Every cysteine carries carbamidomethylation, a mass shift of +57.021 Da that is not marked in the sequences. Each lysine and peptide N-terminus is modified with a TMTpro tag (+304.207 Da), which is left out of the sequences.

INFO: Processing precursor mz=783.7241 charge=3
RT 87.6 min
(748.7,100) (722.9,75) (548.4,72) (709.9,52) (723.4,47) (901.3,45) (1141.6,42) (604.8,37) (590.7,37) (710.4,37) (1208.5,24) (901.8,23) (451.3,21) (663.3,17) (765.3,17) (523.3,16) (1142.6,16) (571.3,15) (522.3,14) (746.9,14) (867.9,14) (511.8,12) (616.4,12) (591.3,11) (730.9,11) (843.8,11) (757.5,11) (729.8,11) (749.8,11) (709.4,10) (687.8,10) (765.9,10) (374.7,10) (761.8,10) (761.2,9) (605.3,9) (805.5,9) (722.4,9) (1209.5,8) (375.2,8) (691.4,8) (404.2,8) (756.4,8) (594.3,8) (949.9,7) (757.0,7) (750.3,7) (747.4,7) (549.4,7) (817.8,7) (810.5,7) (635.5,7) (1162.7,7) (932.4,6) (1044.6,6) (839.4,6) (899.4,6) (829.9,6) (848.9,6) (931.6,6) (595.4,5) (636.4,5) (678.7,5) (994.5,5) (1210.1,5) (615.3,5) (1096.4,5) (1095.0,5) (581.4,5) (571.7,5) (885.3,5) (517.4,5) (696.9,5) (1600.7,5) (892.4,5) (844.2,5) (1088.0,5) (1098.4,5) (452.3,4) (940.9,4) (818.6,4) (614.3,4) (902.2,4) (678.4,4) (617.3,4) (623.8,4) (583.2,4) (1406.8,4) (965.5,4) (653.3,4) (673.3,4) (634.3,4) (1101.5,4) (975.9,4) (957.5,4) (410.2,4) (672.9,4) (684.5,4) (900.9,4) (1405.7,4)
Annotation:
y_1 +K: 451.3
y_2 +P: 548.4
y_3 +D: 663.3
y_4 +F: 810.5
y_5 +F: 957.5
y_6 +S: 1044.6
y_7 +P: 1141.6
y_7(2+): 571.3
y_12(3+): 590.7
b_2 +FE: 581.4
b_4 +SH: 805.5
b_5 +C: 965.5
b_6(2+) +G: 511.8
b_7 +W: 1208.5
b_7(2+): 604.8
b_8(2+) +P: 653.3
b_9(2+) +S: 696.9
b_11(2+) +FF: 843.8
b_12(2+) +D: 901.3
b_9-H2O(2+): 687.8
b_10-H2O(2+): 761.2
y_2 13C: 549.4
y_7 13C: 1142.6
b_7 13C: 1209.5
Rank 1: FESHCGWPSFFDPK, probability 99%
Modifications: only the fixed ones
Chemical formula: C98[13C]14H155N21[15N]4O28S
Calculated mass: 2348.1545 Da
Precursor error: -1.7 ppm
Matched intensity: 35%
Stretches of unproven order: F1-E2, S3-H4

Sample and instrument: Source organism: Streptomyces formicae. Conditions of this sample: material: whole-cell biomass; medium: SFM agar; time: 5 days growth. The peptides come from proteins digested with trypsin. MS2 spectra: CID, acquired on Orbitrap Eclipse. Fragment m/z values are accurate only to about 0.5.